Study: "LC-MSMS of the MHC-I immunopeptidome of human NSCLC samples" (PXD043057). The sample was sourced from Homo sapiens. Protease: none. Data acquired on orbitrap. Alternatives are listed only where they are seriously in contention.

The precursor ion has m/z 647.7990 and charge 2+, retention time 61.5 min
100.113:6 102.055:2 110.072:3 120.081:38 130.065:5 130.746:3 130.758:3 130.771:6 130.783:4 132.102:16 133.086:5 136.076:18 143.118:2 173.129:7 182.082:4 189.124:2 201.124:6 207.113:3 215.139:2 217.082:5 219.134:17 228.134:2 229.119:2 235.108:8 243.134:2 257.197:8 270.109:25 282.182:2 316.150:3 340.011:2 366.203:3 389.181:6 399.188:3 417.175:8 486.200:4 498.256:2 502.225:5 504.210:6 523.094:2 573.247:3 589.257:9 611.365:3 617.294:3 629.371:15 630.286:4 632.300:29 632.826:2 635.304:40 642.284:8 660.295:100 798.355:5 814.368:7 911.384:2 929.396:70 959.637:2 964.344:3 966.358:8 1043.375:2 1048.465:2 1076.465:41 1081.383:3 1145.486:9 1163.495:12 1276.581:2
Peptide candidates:
1. RESESAPGDFSL | 99%
Mods: none
Mass error: -0.2 ppm
Intensity explained: 75%
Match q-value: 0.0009
From protein: Growth factor receptor-bound protein 2 (GRB2, P62993)
Taxon: Homo sapiens
Observed mass: 1293.583 Da
Order taken from the database: R1-E4, P7-G8
Ion assignments:
100.113 6 unknown
102.055 2 E immonium
110.072 3 unknown
120.081 38 F immonium
130.065 5 unknown
130.746 3 unknown
130.758 3 unknown
130.771 6 unknown
130.783 4 unknown
132.102 16 y1
133.086 5 unknown
136.076 18 unknown
143.118 2 unknown
173.129 7 unknown
182.082 4 unknown
189.124 2 unknown
201.124 6 y2-18
207.113 3 internal FS-28
215.139 2 unknown
217.082 5 internal ES
219.134 17 y2
228.134 2 unknown
229.119 2 unknown
235.108 8 internal FS
243.134 2 unknown
257.197 8 unknown
270.109 25 internal PGD
282.182 2 unknown
316.150 3 unknown
340.011 2 unknown
366.203 3 y3
389.181 6 unknown
399.188 3 unknown
417.175 8 internal PGDF
486.200 4 unknown
498.256 2 unknown
502.225 5 b4
504.210 6 internal PGDFS
523.094 2 unknown
573.247 3 b11-18(2+)
589.257 9 b5
611.365 3 unknown
617.294 3 y6-18
629.371 15 unknown
630.286 4 unknown
632.300 29 a6
632.826 2 unknown
635.304 40 y6
642.284 8 b6-18
660.295 100 b6
798.355 5 unknown
814.368 7 b8
911.384 2 b9-18
929.396 70 b9
959.637 2 unknown
964.344 3 unknown
966.358 8 unknown
1043.375 2 unknown
1048.465 2 a10
1076.465 41 b10
1081.383 3 unknown
1145.486 9 b11-18
1163.495 12 b11
1276.581 2 unknown